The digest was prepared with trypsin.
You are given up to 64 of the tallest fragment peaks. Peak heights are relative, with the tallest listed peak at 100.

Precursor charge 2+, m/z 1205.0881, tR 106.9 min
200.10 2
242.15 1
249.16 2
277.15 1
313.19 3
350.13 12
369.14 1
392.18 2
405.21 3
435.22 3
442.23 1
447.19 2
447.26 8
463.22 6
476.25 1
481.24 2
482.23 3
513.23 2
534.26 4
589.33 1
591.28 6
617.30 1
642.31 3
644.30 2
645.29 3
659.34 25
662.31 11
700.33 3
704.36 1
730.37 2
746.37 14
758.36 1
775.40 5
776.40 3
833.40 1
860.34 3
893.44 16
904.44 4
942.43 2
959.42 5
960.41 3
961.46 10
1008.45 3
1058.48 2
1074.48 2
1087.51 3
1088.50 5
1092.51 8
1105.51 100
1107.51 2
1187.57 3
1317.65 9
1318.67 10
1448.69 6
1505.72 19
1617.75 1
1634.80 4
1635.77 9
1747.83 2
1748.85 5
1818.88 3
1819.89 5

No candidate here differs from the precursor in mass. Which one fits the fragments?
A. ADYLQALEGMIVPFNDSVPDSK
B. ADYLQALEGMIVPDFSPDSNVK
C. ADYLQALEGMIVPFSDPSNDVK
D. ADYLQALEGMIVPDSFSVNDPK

Chosen: B (ADYLQALEGMIVPDFSPDSNVK).

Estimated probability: 99%
Assignments: y(10) at 1105.51, y(6) at 659.34, y(14) at 1505.72, y(8) at 893.44, y(7) at 746.37, b(3) at 350.13, b(6) at 662.31, b(9) at 961.46, y(12) at 1317.65, y(4) at 447.26, b(10) at 1092.51, y(13) at 1448.69, b(4) at 463.22, b(5) at 591.28, b(7) at 775.40, y(17) isotope at 1819.89, y(10)-NH3 at 1088.50, y(15) at 1634.80, b(8) at 904.44, b(11)-H2O at 1187.57, int YLQ at 405.21, a(4) at 435.22, b(6)-NH3 at 645.29, y(10)-H2O at 1087.51, y(6)-NH3 at 642.31, y(9) at 1008.45, int LQA at 313.19, y(17) at 1818.88, y(16) at 1747.83, int PDFS at 447.19, int DYL at 392.18, b(10)-H2O at 1074.48, int YL-CO at 249.16, int PDSNV at 513.23, int QA at 200.10, b(6)-H2O at 644.30, b(7)-NH3 at 758.36, int LQ at 242.15, int YL at 277.15, y(15)-NH3 at 1617.75, int QALE at 442.23, int YLQA at 476.25